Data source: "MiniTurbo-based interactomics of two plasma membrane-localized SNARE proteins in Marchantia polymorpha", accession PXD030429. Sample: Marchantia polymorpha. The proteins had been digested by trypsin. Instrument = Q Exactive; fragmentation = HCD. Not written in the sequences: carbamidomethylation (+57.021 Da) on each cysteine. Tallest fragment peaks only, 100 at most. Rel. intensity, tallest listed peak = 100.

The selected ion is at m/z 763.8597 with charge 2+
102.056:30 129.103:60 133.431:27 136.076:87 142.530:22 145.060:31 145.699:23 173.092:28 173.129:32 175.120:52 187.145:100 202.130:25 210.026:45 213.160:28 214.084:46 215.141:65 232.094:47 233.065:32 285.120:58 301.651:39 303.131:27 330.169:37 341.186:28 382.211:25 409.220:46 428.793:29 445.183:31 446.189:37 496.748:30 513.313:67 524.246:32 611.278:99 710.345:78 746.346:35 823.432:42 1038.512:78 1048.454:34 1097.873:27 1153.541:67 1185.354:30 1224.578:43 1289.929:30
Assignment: SGSAADSQLVSDYAR [0.99]
Modifications: none; Chemical formula: C62H99N19O26; Theoretical neutral mass: 1525.7009 Da; Matched intensity: 47%; Species: Marchantia polymorpha; Measured neutral mass: 1525.705 Da
Annotation: imm Y (136.076) | b2 (145.060) | y1 (175.120) | internal-LV (213.160) | b3-H2O (214.084) | b3 (232.094) | b4-H2O (285.120) | b4 (303.131) | y3 (409.220) | y4 (524.246) | y5 (611.278) | y6 (710.345) | y7 (823.432) | y9 (1038.512) | y10 (1153.541) | y11 (1224.578)